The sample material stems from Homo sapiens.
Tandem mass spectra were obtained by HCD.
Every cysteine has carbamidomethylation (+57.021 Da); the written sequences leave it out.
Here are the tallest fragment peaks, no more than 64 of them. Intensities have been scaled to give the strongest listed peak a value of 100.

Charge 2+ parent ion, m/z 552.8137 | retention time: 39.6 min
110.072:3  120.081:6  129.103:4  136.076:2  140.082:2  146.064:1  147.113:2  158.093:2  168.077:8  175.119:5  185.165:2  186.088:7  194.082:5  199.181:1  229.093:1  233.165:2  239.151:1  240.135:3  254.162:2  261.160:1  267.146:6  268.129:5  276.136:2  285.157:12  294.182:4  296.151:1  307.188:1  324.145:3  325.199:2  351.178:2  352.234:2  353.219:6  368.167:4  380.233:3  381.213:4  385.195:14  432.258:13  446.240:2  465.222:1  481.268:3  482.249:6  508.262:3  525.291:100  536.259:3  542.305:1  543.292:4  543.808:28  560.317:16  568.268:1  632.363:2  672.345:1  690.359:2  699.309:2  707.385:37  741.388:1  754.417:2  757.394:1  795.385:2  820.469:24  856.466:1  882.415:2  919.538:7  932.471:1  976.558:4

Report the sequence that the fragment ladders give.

Precursor: m/z 552.8137; charge: 2+; neutral mass: 1103.613 Da.

In the y series, reading runs from the C-terminus and begins at water plus a proton (19.018):
y1 175.119: +156.101 = R
y? 432.258: +257.139 = a gap that may be E + K, or R + T (this step gives no order)
y? 560.317: +128.059 = Q
y? 707.385: +147.068 = F
y? 820.469: +113.084 = L/I
y? 919.538: +99.069 = V
y? 976.558: +57.020 = G
What remains between the final y ion and the whole peptide (MH+)? 128.06 = Q

The b series is read from the N-terminus and starts from a proton (1.007):
b2 186.088: +185.081 = a gap that may be A + N, or G + Q (this step gives no order)
b3 285.157: +99.069 = V

That gives QGVLFQ{257.139}R; these steps do not settle the rest. Read L as L or I.

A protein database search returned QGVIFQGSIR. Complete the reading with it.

257.139: GSI, 257.138 by calculation
Whole peptide: calculated 1103.609 Da, measured 1103.613.

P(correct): 0.99
Peaks accounted for: 175.119 = y1 | 432.258 = y4 | 560.317 = y5 | 707.385 = y6 | 820.469 = y7 | 919.538 = y8 | 976.558 = y9 | 186.088 = b2 | 285.157 = b3 | 542.305 = y5-H2O | 543.292 = y5-NH3 | 690.359 = y6-NH3 | 168.077 = b2-H2O | 267.146 = b3-H2O | 268.129 = b3-NH3 | 380.233 = b4-H2O | 381.213 = b4-NH3 | 158.093 = a2 | 543.808 = precursor-H2O^2 | 233.165 = internal IF-CO | 261.160 = internal IF | 276.136 = internal FQ | 446.240 = internal IFQG | 120.081 = imm. F